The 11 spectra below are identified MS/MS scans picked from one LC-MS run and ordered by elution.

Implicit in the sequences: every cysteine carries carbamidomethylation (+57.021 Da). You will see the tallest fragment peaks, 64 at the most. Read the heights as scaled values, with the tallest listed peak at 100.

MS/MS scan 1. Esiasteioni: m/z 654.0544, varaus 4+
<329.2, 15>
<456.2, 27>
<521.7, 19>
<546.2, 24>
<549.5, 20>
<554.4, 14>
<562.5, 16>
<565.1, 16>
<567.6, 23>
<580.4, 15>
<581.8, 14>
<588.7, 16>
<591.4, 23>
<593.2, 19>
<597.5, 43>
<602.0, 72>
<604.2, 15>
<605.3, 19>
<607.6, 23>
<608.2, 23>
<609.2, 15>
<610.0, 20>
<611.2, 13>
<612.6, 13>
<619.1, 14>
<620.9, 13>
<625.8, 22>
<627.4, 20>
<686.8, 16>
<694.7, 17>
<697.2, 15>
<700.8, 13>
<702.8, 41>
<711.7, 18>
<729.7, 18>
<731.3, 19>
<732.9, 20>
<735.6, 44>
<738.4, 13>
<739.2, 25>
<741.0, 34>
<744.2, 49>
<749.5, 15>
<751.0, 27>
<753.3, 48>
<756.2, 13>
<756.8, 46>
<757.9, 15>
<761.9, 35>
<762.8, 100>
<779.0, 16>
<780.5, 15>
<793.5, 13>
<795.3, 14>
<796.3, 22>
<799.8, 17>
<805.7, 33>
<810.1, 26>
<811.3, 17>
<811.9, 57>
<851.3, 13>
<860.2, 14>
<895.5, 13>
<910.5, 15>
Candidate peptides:
* DASGSKYSVHTSNSTPQSKHNAFY (confident)
Bonds covered: 5 of 23 | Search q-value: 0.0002 | Organism: Schizosaccharomyces pombe
Matched peaks:
y2: 329.2
b6: 546.2
y13 2+: 741.0
b15 2+ or y20 3+: 761.9
b8: 796.3
b9: 895.5

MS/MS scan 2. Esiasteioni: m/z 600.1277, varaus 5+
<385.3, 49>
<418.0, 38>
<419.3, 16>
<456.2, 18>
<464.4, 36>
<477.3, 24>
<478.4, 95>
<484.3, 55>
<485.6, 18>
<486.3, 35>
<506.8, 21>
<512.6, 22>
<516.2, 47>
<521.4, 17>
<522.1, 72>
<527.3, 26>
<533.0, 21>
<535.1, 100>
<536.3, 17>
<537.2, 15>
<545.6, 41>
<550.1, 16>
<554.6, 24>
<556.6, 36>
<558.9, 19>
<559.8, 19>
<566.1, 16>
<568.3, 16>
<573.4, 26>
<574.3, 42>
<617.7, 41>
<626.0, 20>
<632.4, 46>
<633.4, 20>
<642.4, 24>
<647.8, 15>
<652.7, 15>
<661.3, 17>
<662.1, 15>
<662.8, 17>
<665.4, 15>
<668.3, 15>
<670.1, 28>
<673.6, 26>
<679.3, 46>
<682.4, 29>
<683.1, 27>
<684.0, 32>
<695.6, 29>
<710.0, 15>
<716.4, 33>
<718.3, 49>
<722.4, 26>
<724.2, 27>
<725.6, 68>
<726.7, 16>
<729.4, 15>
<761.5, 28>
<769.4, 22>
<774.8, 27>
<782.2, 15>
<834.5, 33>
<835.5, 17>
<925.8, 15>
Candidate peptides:
* DRCGLLLERHAKIATDGQKPFLKKDS (fairly confident)
Bonds covered: 7 of 25 | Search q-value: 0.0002
Matched peaks:
y4: 477.3
b10 2+: 626.0
b18 3+: 679.3
y13 2+: 718.3
b12 2+: 725.6
b13 2+: 782.2
y7: 834.5
y7 isotope: 835.5
b16 2+: 925.8

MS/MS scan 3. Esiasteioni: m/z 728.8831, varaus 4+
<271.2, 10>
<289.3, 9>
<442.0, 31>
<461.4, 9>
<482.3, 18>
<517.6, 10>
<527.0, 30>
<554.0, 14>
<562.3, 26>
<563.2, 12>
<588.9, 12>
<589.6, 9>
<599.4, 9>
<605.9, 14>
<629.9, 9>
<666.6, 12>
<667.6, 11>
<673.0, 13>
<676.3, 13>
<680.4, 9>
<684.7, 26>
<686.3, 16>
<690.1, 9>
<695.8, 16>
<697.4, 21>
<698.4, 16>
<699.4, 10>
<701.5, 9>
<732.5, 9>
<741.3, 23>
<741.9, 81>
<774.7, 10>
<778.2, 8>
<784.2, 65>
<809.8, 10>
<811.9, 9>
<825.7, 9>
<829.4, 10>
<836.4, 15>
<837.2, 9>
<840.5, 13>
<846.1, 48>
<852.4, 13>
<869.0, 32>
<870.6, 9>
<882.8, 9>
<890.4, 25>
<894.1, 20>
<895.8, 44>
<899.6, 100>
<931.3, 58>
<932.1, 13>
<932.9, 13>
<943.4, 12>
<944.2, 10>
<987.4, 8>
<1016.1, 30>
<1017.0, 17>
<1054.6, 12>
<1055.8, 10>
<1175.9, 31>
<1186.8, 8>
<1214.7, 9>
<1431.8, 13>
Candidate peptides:
* GRMHSKGKGIASSALPYVRSPPAWCKA (confident)
Bonds covered: 14 of 26 | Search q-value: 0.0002 | Organism: Schizosaccharomyces pombe
Matched peaks:
b8 2+: 442.0
b4: 482.3
b10 2+ or b16 3+: 527.0
b12 2+: 605.9
b19 3+: 666.6
b6-NH3: 680.4
b14 2+: 684.7
b6: 697.4
y6 or b15-H2O 2+: 732.5
b15 2+: 741.3
b23 3+: 784.2
y7: 829.4
b24 3+: 846.1
y15 2+: 852.4
y16 2+: 895.8
b25 3+: 899.6
y17 2+: 931.3
y18 2+: 987.4
y19 2+: 1016.1
y9-H2O: 1054.6
y9-H2O isotope: 1055.8
y12: 1431.8

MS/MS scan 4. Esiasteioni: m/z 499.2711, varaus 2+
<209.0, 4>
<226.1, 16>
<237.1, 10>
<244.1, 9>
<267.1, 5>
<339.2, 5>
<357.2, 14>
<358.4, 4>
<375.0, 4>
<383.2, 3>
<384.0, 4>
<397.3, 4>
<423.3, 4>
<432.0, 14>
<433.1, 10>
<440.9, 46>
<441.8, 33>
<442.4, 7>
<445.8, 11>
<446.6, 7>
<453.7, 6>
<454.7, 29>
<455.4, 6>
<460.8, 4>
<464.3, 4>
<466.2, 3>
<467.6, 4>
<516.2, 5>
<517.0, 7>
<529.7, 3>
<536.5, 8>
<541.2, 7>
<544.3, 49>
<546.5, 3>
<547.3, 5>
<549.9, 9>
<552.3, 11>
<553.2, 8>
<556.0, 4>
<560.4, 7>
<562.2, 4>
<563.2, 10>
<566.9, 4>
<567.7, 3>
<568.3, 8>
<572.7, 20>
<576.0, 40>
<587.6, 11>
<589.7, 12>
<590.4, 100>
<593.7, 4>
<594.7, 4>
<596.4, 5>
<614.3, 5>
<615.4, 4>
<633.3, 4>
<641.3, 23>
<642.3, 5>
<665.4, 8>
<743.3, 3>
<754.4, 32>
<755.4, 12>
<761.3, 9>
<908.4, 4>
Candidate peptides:
* DKIKEFFA (confident)
Bonds covered: 5 of 7 | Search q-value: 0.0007 | Organism: Schizosaccharomyces pombe
Matched peaks:
b2-H2O: 226.1
y2: 237.1
b2: 244.1
b3-H2O: 339.2
b3: 357.2
b7 2+: 454.7
b5-H2O: 596.4
b5: 614.3
y5: 641.3
y5 isotope: 642.3
b6-H2O: 743.3
y6: 754.4
y6 isotope: 755.4
b6: 761.3
b7: 908.4

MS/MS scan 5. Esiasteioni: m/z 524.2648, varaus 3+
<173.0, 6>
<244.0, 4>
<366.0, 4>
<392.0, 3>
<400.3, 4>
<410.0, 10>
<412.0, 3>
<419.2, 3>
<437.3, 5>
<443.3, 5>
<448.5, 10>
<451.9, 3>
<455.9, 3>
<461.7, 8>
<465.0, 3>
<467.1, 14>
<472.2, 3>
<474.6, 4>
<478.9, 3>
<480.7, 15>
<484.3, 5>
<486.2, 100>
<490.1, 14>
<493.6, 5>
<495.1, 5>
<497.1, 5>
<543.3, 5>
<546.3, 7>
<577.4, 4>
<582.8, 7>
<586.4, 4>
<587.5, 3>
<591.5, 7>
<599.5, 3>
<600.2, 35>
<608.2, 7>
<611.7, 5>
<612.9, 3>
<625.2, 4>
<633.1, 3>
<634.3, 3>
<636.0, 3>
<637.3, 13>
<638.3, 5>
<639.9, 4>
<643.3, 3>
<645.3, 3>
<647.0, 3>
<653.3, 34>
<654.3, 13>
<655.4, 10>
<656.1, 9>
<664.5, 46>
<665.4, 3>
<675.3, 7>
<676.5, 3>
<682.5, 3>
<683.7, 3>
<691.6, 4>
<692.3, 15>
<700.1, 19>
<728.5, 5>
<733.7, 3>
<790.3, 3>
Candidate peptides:
* DGAENRFKFSRML (confident)
Bonds covered: 8 of 12 | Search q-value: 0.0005 | Organism: Schizosaccharomyces pombe
Matched peaks:
b2: 173.0
b3: 244.0
y3: 419.2
y11 3+: 467.1
y12 3+: 486.2
y9 2+: 600.2
b6: 643.3
y5: 653.3
y5 isotope: 654.3
y10 2+: 664.5
y11 2+: 700.1
b7: 790.3

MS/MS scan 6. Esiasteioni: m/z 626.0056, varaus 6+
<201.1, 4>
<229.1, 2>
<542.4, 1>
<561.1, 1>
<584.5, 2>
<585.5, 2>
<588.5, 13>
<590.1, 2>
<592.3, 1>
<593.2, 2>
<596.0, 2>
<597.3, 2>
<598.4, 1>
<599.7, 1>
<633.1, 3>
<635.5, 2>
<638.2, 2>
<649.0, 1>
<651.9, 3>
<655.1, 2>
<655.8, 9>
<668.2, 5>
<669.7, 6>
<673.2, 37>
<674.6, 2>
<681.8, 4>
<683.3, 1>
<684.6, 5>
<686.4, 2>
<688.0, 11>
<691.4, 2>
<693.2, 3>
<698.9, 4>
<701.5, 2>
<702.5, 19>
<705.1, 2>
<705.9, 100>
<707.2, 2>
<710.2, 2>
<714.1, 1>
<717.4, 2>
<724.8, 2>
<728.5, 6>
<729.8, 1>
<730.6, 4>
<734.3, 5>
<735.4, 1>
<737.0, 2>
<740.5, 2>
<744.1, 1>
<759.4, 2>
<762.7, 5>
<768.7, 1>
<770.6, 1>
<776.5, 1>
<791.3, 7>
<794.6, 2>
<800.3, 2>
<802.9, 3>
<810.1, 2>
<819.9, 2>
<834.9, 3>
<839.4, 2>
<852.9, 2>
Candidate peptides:
* DLYSINHGQVEMNPRRFGGTAPLVKLGAHFKKVA (fairly confident)
Bonds covered: 2 of 33 | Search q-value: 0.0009 | Organism: Schizosaccharomyces pombe
Matched peaks:
a2: 201.1
y12 2+: 655.8
b18 3+: 705.9

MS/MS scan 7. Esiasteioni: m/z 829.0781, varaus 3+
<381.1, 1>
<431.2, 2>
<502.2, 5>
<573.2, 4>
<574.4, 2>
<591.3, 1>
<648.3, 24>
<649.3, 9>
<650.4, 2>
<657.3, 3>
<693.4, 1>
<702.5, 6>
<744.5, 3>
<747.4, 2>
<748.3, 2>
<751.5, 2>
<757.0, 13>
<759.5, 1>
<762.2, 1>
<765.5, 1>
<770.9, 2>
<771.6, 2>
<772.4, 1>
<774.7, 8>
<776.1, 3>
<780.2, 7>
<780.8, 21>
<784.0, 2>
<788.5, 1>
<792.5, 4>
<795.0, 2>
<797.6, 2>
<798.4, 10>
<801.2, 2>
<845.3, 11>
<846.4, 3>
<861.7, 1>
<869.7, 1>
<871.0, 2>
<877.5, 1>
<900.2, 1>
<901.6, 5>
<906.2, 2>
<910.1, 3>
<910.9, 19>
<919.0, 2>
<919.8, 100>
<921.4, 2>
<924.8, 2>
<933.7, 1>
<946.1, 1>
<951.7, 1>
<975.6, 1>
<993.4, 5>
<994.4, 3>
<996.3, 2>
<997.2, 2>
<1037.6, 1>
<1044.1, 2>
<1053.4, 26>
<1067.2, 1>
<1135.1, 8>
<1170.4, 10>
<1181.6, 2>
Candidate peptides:
* DARSNISTPTKSYETSVPGIYAAG (fairly confident)
Bonds covered: 9 of 23 | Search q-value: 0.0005 | Organism: Schizosaccharomyces pombe
Matched peaks:
y7: 648.3
y7 isotope: 649.3
b6: 657.3
b7: 744.5
y8: 747.4
b21 3+: 757.0
b14 2+: 776.1
b22 3+: 780.8
b23-H2O 3+ or b23-NH3 3+: 798.4
b8: 845.3
b8 isotope: 846.4
b17-NH3 2+ or b17-H2O 2+: 910.9
b17 2+: 919.8
b20-H2O 2+: 1044.1
b20 2+: 1053.4
b22 2+: 1170.4

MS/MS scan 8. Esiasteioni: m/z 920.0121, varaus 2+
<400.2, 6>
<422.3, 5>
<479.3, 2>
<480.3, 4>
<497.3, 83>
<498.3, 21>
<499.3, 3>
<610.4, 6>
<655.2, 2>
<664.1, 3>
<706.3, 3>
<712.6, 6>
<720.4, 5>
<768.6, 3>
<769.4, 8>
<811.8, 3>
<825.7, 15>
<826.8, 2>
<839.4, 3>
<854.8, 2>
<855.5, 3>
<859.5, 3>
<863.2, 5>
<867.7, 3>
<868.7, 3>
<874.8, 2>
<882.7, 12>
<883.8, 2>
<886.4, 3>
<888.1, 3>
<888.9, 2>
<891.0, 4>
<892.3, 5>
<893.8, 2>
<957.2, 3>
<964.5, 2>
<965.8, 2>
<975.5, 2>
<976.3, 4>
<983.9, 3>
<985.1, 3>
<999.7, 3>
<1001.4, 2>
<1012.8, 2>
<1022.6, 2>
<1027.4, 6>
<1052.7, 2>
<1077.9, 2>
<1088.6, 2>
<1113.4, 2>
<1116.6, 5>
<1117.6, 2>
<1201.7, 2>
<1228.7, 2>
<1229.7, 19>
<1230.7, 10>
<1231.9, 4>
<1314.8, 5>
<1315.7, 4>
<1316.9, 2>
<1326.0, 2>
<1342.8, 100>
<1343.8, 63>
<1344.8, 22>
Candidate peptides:
* DILRKSGCSVILPPING (confident)
Bonds covered: 8 of 16 | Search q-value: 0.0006 | Organism: Schizosaccharomyces pombe
Matched peaks:
y4: 400.2
y5-H2O: 479.3
y5: 497.3
b4: 498.3
b4 isotope: 499.3
y6: 610.4
b14 2+: 769.4
b15 2+: 825.7
b16 2+: 882.7
a10: 1088.6
b10: 1116.6
b10 isotope: 1117.6
a11: 1201.7
b11: 1229.7
b11 isotope: 1230.7
a12: 1314.8
b12: 1342.8
b12 isotope: 1343.8

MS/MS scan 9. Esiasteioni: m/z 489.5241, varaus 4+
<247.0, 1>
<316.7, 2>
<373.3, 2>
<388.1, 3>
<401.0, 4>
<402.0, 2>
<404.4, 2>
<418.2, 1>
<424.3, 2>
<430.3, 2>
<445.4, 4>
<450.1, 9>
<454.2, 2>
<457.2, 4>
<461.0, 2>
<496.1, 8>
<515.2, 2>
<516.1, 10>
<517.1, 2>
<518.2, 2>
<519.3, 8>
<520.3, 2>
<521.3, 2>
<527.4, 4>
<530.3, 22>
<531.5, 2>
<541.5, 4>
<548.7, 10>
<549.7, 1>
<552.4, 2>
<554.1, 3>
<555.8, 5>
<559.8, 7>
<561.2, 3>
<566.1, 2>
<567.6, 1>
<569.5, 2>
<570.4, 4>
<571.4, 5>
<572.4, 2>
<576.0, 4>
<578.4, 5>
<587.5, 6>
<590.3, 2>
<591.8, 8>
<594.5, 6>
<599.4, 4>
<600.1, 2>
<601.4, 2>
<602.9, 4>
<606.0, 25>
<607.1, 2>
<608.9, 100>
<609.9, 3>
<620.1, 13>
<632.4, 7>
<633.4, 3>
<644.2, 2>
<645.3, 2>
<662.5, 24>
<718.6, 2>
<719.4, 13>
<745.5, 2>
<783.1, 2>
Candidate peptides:
* DTRPSSPRLAELLKVCL (confident)
Bonds covered: 6 of 16 | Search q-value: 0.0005 | Organism: Schizosaccharomyces pombe
Matched peaks:
y13 3+: 496.1
y4: 519.3
y4 isotope: 520.3
b10 2+: 541.5
b11 2+: 606.0
b16 3+: 608.9
y5: 632.4
y5 isotope: 633.4
b12 2+: 662.5

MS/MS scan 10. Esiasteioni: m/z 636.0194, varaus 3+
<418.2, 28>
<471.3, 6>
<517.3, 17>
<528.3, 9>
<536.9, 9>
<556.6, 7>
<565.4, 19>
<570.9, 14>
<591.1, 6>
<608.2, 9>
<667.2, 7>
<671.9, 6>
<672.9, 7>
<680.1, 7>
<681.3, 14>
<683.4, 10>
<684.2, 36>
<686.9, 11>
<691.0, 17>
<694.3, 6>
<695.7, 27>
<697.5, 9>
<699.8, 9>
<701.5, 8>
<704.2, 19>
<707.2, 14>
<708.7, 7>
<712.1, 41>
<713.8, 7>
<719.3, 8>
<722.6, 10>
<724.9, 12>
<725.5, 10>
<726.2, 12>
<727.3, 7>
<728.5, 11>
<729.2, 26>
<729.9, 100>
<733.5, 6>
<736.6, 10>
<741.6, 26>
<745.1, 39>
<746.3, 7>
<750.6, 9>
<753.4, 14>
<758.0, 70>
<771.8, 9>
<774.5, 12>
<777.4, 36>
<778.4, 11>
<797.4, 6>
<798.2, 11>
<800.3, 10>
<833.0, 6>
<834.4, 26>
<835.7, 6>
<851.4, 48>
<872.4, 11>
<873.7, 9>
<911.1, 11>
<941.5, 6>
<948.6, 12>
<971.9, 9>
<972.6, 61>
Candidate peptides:
* DYPRNLISLGFIVPSSK (fairly confident)
Bonds covered: 5 of 16 | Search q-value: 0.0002 | Organism: Schizosaccharomyces pombe
Matched peaks:
y4: 418.2
y5: 517.3
b9 2+: 536.9
b10 2+ or y11-H2O 2+: 565.4
b12 2+: 695.7
b13 2+: 745.1
y7: 777.4
y7 isotope: 778.4
y8: 834.4
b7: 872.4
b8-H2O: 941.5

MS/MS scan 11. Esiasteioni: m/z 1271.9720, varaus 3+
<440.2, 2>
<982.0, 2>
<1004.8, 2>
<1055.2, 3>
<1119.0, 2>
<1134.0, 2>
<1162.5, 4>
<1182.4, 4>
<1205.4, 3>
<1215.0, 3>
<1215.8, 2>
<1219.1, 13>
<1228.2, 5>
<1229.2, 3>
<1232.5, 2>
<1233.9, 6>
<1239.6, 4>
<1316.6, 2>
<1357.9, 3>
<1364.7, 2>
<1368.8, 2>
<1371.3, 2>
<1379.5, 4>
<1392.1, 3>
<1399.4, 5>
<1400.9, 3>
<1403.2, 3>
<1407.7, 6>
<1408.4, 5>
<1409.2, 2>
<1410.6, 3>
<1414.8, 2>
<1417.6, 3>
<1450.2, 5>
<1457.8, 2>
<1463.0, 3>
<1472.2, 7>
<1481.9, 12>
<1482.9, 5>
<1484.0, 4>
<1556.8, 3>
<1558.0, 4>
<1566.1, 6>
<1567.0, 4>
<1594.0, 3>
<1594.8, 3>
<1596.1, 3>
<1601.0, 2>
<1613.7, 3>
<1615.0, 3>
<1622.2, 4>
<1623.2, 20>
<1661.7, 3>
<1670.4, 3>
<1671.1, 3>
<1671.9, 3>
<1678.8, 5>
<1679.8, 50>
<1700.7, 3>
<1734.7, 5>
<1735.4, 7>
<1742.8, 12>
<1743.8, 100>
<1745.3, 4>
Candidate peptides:
* DGDKGPNTGGMGCYAPTPVASPKLLETVQSTIIQPTI (fairly confident)
Bonds covered: 6 of 36 | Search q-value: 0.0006 | Organism: Schizosaccharomyces pombe
Matched peaks:
y4-H2O: 440.2
b28 2+: 1407.7
b14: 1410.6
b15: 1481.9
b15 isotope: 1482.9
y31 2+: 1623.2
b17-H2O: 1661.7
b17: 1679.8
b34 2+: 1742.8

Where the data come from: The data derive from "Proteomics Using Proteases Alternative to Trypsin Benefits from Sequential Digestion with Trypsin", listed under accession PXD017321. Taxon: Schizosaccharomyces pombe OY26. Sample conditions: strain: oy26; material: whole cell lysate; extract: in-gel digest with AspN. Proteins were digested with Asp-N. Spectra from LTQ Orbitrap Elite, fragmentation method CID. Fragment masses are of low resolution, good to about 0.5 m/z.